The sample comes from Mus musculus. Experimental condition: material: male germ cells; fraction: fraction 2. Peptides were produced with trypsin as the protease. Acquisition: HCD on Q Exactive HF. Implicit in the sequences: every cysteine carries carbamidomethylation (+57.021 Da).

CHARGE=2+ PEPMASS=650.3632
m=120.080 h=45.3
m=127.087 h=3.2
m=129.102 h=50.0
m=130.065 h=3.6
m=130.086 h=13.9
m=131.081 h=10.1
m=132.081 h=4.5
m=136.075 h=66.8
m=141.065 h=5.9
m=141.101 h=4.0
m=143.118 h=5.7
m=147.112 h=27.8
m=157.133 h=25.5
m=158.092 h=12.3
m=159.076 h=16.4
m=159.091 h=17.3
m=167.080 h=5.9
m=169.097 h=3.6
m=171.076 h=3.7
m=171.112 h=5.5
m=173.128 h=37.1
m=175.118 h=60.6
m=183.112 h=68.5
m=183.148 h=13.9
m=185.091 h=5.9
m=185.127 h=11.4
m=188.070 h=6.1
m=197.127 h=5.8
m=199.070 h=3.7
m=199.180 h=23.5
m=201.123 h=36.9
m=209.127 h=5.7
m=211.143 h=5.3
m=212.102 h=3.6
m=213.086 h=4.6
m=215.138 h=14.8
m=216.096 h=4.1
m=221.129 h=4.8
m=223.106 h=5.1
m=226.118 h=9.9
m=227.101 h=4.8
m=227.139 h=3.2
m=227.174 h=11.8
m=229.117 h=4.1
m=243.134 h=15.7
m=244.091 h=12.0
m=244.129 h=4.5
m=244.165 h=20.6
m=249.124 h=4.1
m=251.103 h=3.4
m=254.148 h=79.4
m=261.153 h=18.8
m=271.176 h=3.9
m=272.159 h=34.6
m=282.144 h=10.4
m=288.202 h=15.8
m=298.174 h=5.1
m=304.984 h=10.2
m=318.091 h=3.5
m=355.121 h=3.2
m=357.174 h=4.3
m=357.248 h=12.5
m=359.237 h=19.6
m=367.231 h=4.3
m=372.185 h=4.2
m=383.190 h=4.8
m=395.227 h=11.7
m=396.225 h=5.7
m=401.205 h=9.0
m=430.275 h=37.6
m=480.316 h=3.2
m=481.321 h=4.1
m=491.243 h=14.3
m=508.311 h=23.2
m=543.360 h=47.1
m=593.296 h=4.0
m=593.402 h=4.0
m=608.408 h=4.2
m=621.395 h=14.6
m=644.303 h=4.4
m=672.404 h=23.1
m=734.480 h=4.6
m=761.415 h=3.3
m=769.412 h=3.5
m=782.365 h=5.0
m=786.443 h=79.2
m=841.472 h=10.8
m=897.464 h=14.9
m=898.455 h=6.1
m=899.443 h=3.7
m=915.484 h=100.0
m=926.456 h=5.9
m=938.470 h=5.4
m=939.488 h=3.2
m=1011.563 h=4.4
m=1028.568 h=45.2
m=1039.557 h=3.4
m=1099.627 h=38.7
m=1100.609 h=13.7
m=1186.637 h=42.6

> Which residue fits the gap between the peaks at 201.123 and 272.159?
Taking the difference yields 71.036, in agreement with alanine (A), residue mass 71.037.

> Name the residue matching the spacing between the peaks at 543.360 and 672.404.
Observed difference: 129.044. Matching residue: glutamate (E). Residue mass: 129.043.

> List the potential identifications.
ISALENELAALR
Estimated probability: 99%

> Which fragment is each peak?
175.118 y1, 288.202 y2, 359.237 y3, 430.275 y4, 543.360 y5, 672.404 y6, 786.443 y7, 915.484 y8, 1028.568 y9, 1186.637 y11, 201.123 b2, 272.159 b3, 158.092 y1-17, 271.176 y2-17, 769.412 y7-17, 898.455 y8-17, 183.112 b2-18, 254.148 b3-18, 367.231 b4-18, 173.128 a2, 244.165 a3, 131.081 int. SA-28, 141.065 int. SA-18, 157.133 int. AL-28, 159.076 int. SA, 185.127 int. AL, 215.138 int. LE-28, 216.096 int. EN-28, 243.134 int. LE, 244.091 int. EN, 357.174 int. LEN
Probably mixed in: ILPPSLLISDDYQTENK, 3+, precursor 649.34. Ions: 147.112 y1, 227.174 b2, 261.153 y2, 491.243 y4, 508.311 b5, 621.395 b6, 734.480 b7, 782.365 y6